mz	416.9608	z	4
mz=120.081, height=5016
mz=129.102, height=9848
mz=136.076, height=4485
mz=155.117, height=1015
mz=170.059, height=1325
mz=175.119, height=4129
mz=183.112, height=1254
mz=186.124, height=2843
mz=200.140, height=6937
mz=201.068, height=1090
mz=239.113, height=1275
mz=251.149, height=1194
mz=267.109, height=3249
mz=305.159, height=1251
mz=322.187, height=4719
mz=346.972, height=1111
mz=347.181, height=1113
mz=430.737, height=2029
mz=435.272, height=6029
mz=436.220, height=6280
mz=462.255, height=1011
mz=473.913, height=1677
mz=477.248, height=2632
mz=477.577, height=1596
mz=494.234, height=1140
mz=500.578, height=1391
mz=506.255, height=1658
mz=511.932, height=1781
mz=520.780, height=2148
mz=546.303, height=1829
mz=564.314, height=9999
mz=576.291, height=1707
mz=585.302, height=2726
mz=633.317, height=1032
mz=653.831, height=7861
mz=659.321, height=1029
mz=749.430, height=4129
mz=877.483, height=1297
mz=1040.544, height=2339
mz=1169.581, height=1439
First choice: MNIHEYQGKEIFR
Confidence: 99%
Backbone bonds with an ion: 11 of 12
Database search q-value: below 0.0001
Protein match: Succinate--CoA ligase [ADP-forming] subunit beta (sucC, P66871)
Position in protein: 1-13
Order not fixed by the main ion series: G8-K9
Fragment annotation: imm(F) at 120.081, imm(Y) at 136.076, y1 at 175.119, internal GK at 186.124, internal HE-CO at 239.113, internal IH at 251.149, internal HE at 267.109, y2-NH3 at 305.159, y2 at 322.187, y7-NH3++ at 430.737, y3 at 435.272, y10+++ at 436.220, y11+++ at 473.913, internal YQGK at 477.248, internal NIHE at 494.234, y12+++ at 511.932, y8++ at 520.780, y4-H2O at 546.303, y4 at 564.314, y9-H2O++ at 576.291, y9++ at 585.302, y10++ at 653.831, y6 at 749.430, y7 at 877.483, y8 at 1040.544, y9 at 1169.581

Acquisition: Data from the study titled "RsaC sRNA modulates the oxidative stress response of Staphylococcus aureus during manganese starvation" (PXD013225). Material from Staphylococcus aureus was analysed. The study examines how the atypical small RNA RsaC of Staphylococcus aureus controls the oxidative stress response, manganese import and nutritional immunity. Label-free proteomics compared cytoplasmic proteins of tested strains grown for 6 h in BHI or in manganese-depleted (chelex-treated) BHI with or without added MnCl2. Conditions of this sample: material: cytoplasmic proteins; method: label-free nanoLC-MS/MS. The proteins were cleaved with trypsin.